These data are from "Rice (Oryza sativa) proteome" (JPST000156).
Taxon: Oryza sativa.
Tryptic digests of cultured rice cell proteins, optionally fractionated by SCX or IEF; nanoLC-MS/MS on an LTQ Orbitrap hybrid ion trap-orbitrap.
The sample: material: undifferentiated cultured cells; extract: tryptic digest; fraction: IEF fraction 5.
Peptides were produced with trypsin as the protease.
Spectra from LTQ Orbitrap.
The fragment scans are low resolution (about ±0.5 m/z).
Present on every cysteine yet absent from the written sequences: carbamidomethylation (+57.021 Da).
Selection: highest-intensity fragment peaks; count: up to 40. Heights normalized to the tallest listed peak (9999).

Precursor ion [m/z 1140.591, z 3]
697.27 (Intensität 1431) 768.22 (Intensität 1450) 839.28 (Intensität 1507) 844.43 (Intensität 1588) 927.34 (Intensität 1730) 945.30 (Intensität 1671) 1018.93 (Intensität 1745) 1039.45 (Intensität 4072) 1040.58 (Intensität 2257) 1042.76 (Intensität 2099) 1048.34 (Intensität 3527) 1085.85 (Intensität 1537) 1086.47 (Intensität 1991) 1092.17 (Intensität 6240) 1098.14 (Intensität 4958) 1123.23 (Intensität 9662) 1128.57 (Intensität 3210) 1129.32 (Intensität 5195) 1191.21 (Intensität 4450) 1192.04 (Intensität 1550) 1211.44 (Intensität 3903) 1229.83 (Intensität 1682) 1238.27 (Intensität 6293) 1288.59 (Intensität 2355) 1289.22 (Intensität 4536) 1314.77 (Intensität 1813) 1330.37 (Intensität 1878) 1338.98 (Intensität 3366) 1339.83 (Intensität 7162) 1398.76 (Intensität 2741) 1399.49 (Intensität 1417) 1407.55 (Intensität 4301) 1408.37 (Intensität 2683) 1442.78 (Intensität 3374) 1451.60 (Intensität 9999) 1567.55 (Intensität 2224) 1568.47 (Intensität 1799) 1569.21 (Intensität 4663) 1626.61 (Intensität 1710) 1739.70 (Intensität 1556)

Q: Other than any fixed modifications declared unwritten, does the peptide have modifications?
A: None to report.

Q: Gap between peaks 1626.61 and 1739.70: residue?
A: The spacing comes out at 113.09. That corresponds to leucine or isoleucine (L/I), residue mass 113.08.

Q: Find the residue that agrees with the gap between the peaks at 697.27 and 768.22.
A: The separation is 70.95, consistent with alanine (A) at residue mass 71.04.

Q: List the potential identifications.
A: YNAGLSHTTPDLTAALLLNNKGDSLAASYYHK [99%]

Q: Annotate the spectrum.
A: y5 (697.27); y6 (768.22); y7 (839.28); y9 (1039.45); y11 (1211.44); y14 (1567.55); y23++ (1238.27); y24++ (1288.59); y25++ (1338.98); y26++ (1407.55); y27++ (1451.60); y30+++ (1048.34); b8 (844.43); b14 (1442.78); b16 (1626.61); b17 (1739.70); b23++ (1191.21); b30++ (1569.21); b31+++ (1092.17); y25-H2O++ (1330.37); y26-H2O++ (1398.76); b18++ or b9-H2O (927.34); b9 or y17-H2O++ (945.30); y9 isotope (1040.58); y14 isotope (1568.47)

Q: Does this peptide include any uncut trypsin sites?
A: Yes: after K21 (1 in all).

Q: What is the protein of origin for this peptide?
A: Mitochondrial outer membrane protein porin 2 (VDAC2, Q6L5I5), residues 164 to 195.

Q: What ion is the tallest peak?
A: Peak at m/z 1451.60, assigned y27++: the last 27 residues (SHTTPDLTAALLLNNKGDSLAASYYHK), charge 2+.

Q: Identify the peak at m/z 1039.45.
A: Peak at m/z 1039.45, assigned y9: the last 9 residues (SLAASYYHK), charge 1+.